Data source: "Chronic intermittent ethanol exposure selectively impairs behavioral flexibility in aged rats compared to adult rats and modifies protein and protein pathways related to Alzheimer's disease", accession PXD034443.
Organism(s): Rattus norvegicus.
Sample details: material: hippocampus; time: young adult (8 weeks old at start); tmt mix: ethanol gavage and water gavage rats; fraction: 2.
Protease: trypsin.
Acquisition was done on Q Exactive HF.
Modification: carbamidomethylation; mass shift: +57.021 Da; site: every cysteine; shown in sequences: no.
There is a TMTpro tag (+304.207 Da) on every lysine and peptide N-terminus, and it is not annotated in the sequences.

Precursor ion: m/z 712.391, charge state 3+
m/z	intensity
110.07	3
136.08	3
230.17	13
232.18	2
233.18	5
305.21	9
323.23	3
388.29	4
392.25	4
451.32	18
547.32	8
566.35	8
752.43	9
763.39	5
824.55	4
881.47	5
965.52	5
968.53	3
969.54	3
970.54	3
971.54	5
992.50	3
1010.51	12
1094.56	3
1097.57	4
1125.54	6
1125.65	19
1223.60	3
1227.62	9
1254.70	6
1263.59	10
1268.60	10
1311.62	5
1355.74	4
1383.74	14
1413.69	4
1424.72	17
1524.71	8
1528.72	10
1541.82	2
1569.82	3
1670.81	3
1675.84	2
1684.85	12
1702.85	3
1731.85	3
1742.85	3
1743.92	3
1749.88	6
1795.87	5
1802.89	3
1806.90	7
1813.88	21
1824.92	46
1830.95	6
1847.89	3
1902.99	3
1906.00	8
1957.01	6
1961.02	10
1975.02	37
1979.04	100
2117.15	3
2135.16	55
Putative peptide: SKWDEEWDK
Probability: 99%
Mods: only the fixed ones; Chemical formula: C79[13C]21H150N16[15N]6O28; Precursor neutral mass: 2134.151 Da; Order not shown by the fragments: none
Fragment annotation: precursor at 2135.16, b4 at 1125.65, y1 at 451.32, b6 at 1383.74, b8 at 1684.85, y5 at 1010.51, y3 at 752.43, cleaved tag at 305.21, y2 at 566.35, b5 at 1254.70, y6 at 1125.54, y7 at 1311.62, y4 at 881.47, a6 at 1355.74, b2 at 824.55, b1 at 392.25, b7 at 1569.82, y5-H2O at 992.50, y8 at 1743.92, a7 at 1541.82